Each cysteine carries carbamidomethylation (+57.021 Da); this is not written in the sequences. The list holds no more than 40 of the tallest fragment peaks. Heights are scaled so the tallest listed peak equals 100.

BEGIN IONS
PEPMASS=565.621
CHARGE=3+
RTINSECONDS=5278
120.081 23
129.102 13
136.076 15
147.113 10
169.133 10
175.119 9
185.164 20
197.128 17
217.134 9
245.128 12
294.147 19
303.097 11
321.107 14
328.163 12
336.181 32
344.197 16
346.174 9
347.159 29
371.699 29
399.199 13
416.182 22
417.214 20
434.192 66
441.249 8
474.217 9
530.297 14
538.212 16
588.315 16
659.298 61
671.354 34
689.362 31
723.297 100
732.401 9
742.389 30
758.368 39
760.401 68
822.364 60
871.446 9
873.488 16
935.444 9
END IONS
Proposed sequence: PVFPFTAIVGQDEM[+15.9949]K (confidence 0.99)
Monoisotopic mass: 1693.8385 Da
Matched intensity: 72%
Cleavages seen: 11 of 14
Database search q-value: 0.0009
Protein's organism: Marchantia polymorpha
Labelled peaks:
m/z 120.081: immonium F
m/z 129.102: y1-H2O
m/z 147.113: y1
m/z 169.133: a2
m/z 197.128: b2
m/z 217.134: int. FP-CO
m/z 245.128: int. FP
m/z 294.147: y2
m/z 328.163: int. PFT-H2O
m/z 344.197: b3
m/z 346.174: int. PFT
m/z 417.214: int. PFTA
m/z 441.249: b4
m/z 474.217: y4-CH4SO
m/z 530.297: int. PFTAI
m/z 538.212: y4
m/z 588.315: b5
m/z 659.298: y6-CH4SO
m/z 671.354: b6-H2O
m/z 689.362: b6
m/z 723.297: y6
m/z 742.389: b7-H2O
m/z 758.368: y7-CH4SO
m/z 760.401: b7
m/z 822.364: y7
m/z 871.446: y8-CH4SO
m/z 873.488: b8
m/z 935.444: y8

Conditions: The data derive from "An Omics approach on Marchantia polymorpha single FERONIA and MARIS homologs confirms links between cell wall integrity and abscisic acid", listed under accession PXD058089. The origin of the sample is Marchantia polymorpha. The sample: run type: fraction series; material: thallus with rhizoids; pooled conditions: Tak-1, Tak-2, Mpfer-1, Mpmri-1; extract: strong cation exchange fractionation; fraction: SCX fraction 7. The digestion used trypsin. Data were collected with HCD fragmentation on Q Exactive Plus.